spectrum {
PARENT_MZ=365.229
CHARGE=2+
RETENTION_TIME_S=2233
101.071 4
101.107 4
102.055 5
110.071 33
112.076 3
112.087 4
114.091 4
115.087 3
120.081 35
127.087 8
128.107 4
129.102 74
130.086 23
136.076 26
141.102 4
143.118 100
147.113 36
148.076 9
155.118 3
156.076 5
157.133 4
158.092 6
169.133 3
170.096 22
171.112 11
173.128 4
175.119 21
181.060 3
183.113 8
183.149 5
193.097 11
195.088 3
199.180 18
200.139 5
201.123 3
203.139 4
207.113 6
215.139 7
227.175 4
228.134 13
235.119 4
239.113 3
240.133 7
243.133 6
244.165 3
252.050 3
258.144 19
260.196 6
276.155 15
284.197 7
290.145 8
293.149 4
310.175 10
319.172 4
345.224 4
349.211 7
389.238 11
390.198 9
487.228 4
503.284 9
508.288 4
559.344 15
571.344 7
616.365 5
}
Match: LLDGALK
How sure: very low, 35%
Close rivals: LLGLGQ[Deamidated]K (very low, 20%)
More than one sequence is compatible with the scan.
Marked peaks (first sequence): y1 = 147.113, y2 = 260.196, y5 = 503.284, y6 = 616.365, b2 = 227.175, y1-H2O = 129.102, y1-NH3 = 130.086, a2 = 199.180, K immonium = 101.107

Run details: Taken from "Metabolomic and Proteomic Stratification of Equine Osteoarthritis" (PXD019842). The sample is from Equus caballus. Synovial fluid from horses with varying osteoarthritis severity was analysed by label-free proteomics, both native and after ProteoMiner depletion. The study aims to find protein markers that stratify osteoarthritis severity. Experimental condition: material: synovial fluid; extract: ProteoMiner depleted. The proteins underwent trypsin digestion. Tandem mass spectra were obtained on Q Exactive.